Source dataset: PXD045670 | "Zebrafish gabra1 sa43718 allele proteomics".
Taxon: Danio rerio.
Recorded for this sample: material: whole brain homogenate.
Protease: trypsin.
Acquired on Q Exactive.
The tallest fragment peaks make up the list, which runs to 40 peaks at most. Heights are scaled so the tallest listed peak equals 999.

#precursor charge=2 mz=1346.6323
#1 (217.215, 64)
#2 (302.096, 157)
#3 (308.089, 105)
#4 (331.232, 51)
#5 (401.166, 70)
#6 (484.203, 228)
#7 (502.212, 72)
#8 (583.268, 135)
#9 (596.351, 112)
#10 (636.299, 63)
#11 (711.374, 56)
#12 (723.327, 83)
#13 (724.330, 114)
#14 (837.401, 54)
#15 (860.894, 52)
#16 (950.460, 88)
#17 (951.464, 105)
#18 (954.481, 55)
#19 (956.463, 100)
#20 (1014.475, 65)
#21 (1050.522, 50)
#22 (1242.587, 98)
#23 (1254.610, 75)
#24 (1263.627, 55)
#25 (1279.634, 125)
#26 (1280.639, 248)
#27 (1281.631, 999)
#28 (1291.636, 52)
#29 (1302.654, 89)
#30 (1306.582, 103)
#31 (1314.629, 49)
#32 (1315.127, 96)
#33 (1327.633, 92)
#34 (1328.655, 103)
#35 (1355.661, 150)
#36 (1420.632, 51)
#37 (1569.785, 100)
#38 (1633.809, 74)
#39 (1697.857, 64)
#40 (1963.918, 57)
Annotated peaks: 302.10: b3, 331.23: y3, 401.17: b4, 484.20: b5-18, 502.21: b5, 583.27: b6-18, 596.35: y5, 711.37: y6, 1306.58: y11, 1314.63: p-64(2+), 1315.13: p-64(2+) isotope, 1355.66: y12-64, 1569.79: y14-64, 1633.81: y14, 1697.86: y16-64
Candidate: DGEVTVTNDGATILSM(+15.99)M(+15.99)DVDHQIAK 90%
Modifications: oxidation on M16 and oxidation on M17
Monoisotopic mass: 2691.2368 Da
Mass error: +4.9 ppm
Matched intensity: 33%
Cleavages seen: 8 of 24
Species: Danio rerio